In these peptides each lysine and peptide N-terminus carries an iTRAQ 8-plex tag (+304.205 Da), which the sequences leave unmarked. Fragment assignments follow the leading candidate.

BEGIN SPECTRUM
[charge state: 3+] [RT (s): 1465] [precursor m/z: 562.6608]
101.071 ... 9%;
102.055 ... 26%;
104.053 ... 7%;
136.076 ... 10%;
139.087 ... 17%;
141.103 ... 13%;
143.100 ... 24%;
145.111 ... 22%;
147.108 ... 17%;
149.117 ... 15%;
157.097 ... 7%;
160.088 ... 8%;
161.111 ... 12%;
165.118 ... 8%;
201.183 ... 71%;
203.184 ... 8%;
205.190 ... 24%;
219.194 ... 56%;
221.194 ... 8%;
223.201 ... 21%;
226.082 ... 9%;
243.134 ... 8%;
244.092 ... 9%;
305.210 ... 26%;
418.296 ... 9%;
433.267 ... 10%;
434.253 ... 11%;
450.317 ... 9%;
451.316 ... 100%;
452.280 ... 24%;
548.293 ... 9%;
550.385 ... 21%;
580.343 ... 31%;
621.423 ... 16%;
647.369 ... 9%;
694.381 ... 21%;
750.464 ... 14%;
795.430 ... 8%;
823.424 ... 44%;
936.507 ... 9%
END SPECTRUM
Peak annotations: 451.316 = y1; 823.424 = b6; 102.055 = E immonium; 305.210 = tag ion; 550.385 = y2; 621.423 = y3; 750.464 = y4; 936.507 = b7; 795.430 = a6; 104.053 = M immonium
First choice: MAGATSLEAVK
Confidence in the match: firm
Mods: only the fixed ones
Chemical formula: C59[13C]14H128N18[15N]2O22S
Precursor mass error: -2.2 ppm
Matched intensity: 35%
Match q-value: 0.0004
Protein match: Tropomyosin alpha-1 chain (A0A3Q1FA79)
Species: Acanthochromis polyacanthus

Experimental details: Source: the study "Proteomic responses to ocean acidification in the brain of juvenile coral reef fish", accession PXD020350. The sample was prepared from Acanthochromis polyacanthus. Conditions of this sample: material: whole brain; time: juvenile, 5 weeks old; extract: protein, tryptic peptides, SCX fractionated; mixed channels: control and elevated CO2 (short-term, long-term, inter-generational) for sensitive and tolerant parental phenotypes. Protein digestion was performed with trypsin. MS used: Q Exactive HF.